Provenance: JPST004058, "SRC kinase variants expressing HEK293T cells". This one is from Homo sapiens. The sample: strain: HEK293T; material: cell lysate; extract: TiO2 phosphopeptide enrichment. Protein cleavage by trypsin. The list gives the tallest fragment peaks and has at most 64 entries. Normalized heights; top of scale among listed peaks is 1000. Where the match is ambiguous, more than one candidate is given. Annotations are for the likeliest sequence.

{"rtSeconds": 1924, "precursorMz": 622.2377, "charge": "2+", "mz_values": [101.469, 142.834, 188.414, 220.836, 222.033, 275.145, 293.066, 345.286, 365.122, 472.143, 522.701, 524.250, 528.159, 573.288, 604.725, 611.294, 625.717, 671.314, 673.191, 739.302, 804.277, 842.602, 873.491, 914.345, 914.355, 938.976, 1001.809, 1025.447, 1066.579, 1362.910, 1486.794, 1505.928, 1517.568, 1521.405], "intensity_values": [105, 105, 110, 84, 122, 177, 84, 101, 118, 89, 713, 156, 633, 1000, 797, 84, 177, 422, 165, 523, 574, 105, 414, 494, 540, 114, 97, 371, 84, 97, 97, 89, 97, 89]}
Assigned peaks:
524.250	y4
671.314	y5 +F
914.345	y6 +Y(ph)
Suggested sequence: EAEY(ph)FFDSR
Reliability: 90%
Modified residues: phosphorylation on Y4
Formula: C53H71N12O21P
Theoretical neutral mass: 1242.4594 Da
Mass error: +1.1 ppm
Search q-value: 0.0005
Protein's organism: Homo sapiens
Order not fixed by the main ion series: E1-E3, F6-R9